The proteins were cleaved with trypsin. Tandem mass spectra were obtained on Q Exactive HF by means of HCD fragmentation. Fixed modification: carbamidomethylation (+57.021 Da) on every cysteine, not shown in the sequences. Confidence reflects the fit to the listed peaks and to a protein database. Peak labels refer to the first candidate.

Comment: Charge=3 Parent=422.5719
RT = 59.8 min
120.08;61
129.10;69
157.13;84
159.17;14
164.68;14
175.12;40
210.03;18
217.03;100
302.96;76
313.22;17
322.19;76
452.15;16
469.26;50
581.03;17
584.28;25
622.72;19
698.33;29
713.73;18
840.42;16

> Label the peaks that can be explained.
120.08 is imm(F); 157.13 is a2; 175.12 is y1; 313.22 is b3; 322.19 is y2; 469.26 is y3; 584.28 is y4; 698.33 is y5

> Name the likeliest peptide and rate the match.
AIKLAANDFFR
ID confidence: 99%

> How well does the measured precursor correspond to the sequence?
m/z (calc) = 422.5715; error = +0.8 ppm.

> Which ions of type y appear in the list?
y1, y2, y3, y4 and y5.

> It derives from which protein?
Mitochondrial glutamate carrier 1 (SLC25A22, Q9H936), residues 81 to 91 (shared; other genes: 1).

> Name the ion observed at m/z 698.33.
At m/z 698.33: y5, corresponding to the last 5 residues (NDFFR), charge 1+.